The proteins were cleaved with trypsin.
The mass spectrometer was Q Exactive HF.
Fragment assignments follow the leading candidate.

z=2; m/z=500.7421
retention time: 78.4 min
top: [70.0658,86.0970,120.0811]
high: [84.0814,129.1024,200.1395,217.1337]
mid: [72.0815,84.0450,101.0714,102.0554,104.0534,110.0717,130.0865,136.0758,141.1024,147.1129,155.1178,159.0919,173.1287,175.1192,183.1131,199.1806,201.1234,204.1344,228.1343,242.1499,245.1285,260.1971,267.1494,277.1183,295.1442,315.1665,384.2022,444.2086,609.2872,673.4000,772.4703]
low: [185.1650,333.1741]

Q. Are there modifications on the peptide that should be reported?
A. No, there is none to report.

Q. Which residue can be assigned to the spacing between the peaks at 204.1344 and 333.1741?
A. Peak-to-peak difference 129.0397; matches glutamate (E), residue mass 129.0426.

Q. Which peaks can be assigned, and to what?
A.
147.1129 y1
204.1344 y2
333.1741 y3
609.2872 y5
245.1285 b2
129.1024 y1-18
130.0865 y1-17
315.1665 y3-18
444.2086 y4-18
217.1337 a2
267.1494 internal-FF-28
277.1183 internal-FE
295.1442 internal-FF
70.0658 immonium P
84.0450 immonium E-18
84.0814 immonium K-17
102.0554 immonium E
120.0811 immonium F

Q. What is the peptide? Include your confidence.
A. PFFFEEGK
How sure: very high
Alternatives: none found

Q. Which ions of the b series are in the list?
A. b2.

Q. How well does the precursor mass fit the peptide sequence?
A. The calculated m/z is 500.7424, so the error is -0.5 ppm.

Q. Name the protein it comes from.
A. Prolyl oligopeptidase family serine peptidase (G0Y31_06555, A0A6G4N4Y8), residues 8 to 15 (other genes whose proteins hold it: 7).

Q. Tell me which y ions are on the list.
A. y1, y2, y3 and y5.